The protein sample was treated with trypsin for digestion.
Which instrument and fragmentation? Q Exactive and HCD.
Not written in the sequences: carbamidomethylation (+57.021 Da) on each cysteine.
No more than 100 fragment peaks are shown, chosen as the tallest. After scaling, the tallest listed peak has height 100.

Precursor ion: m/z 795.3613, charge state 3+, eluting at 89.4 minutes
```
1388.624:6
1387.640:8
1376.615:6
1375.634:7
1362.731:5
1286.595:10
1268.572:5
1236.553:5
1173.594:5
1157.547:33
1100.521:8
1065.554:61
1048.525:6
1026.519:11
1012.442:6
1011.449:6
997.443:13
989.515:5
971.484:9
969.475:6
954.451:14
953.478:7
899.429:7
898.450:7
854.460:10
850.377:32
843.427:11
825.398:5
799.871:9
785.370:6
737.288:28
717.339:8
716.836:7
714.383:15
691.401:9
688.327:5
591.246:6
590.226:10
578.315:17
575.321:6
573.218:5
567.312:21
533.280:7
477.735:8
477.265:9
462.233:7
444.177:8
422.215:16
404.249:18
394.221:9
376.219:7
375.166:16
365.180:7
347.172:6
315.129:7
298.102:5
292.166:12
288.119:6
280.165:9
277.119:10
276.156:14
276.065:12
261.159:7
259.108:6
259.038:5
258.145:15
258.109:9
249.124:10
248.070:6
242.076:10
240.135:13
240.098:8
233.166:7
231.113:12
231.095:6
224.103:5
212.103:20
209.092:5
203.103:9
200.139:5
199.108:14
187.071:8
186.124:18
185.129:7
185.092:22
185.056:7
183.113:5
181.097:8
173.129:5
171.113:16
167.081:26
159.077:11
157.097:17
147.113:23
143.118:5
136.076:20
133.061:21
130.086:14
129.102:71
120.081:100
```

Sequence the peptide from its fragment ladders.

With m/z 795.3613 and charge 3+, the precursor has a neutral mass of 2383.062 Da.

y series, read from the C-terminus, starting from water plus a proton (19.018):
y1 147.113: +128.095 = K
y2 276.156: +129.043 = E
y3 404.249: +128.093 = K
y4 567.312: +163.063 = Y
y5 714.383: +147.071 = F
y6 843.427: +129.044 = E
y7 971.484: +128.057 = Q
y8 1100.521: +129.037 = E
y9 1157.547: +57.026 = G
y10 1286.595: +129.048 = E
y11 1387.640: +101.045 = T
Last y -> MH+ (whole peptide): 996.43 = a gap, not read here

For the b series, read from the N-terminus and start from a proton (1.007):
b2 276.065: +275.058 = possibly C(+57.02) + D
b(n) 590.226: +314.161 = possibly K + W
b(n) 737.288: +147.062 = F
b(n) 850.377: +113.089 = L/I
b(n) 997.443: +147.066 = F

The steps fix (275.058 Da)(314.161 Da)FLFTEGEQEFYKEK, where a mass stands for residues that they leave open. L is written for L/I.

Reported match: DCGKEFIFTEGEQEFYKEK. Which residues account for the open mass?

275.058 Da is DC(+57.02), whose residues add up to 275.058.
314.161 Da is GKE, whose residues add up to 314.159.
Total: 2383.068 Da calculated, 2383.062 Da from the precursor.

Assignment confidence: almost certain
Annotated peaks: F immonium 120.081 | y1-18 129.102 | y1-17 130.086 | Y immonium 136.076 | y1 147.113 | b4^2+ 231.095 | a2 248.070 | y2-18 258.145 | b2 276.065 | y2 276.156 | int. TEG 288.119 | int. GEQ 315.129 | y3 404.249 | y6^2+ 422.215 | int. GKEF 462.233 | y7-17^2+ 477.735 | y4 567.312 | b5 590.226 | y5 714.383 | b6 737.288 | y6 843.427 | b7 850.377 | y7-18 953.478 | y7-17 954.451 | y7 971.484 | b8 997.443 | y8 1100.521 | y9 1157.547 | y10-18 1268.572 | y10 1286.595 | y11 1387.640